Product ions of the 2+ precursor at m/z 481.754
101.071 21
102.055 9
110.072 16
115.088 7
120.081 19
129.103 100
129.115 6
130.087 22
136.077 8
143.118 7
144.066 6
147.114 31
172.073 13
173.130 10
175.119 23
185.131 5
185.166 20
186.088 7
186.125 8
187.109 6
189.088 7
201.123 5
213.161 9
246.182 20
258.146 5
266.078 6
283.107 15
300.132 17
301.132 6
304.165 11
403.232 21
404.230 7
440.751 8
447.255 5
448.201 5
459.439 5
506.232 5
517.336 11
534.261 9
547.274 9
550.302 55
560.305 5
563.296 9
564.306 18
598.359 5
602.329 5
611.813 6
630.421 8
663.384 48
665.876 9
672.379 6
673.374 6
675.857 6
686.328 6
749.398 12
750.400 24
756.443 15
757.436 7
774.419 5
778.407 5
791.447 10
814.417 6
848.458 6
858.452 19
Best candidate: NGQLFVER (fairly high)
Share of listed intensity explained: 34%; Backbone bonds with an ion: 7 of 7; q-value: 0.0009
Fragment matches: {"imm Q": 101.071, "imm E": 102.055, "imm F": 120.081, "imm R": 129.115, "b2": 172.073, "y1": 175.119, "b3-NH3": 283.107, "b3": 300.132, "y2": 304.165, "y3": 403.232, "y4": 550.302, "y5": 663.384, "y6-NH3": 774.419, "y6": 791.447, "y7": 848.458}

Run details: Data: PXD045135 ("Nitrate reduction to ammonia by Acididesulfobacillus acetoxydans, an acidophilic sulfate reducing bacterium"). Organism: Acididesulfobacillus acetoxydans. Acididesulfobacillus acetoxydans, an acidophilic sulfate reducer, was grown with nitrate or sulfate as electron acceptor to find enzymes of dissimilatory nitrate reduction to ammonium. Comparative proteomics of four biological replicates per condition was performed. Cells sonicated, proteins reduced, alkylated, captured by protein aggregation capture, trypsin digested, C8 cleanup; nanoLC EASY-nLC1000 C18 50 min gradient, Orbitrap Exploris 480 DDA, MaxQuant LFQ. Sample conditions: strain: DSM 29876; material: cells; medium: anoxic basal medium with glycerol and yeast extract; time: mid-exponential phase; treatment: sulfate as electron acceptor (20 mM sulfate). Proteins were cut into peptides with trypsin. The spectra come from Orbitrap Exploris 480, and fragmentation was by HCD.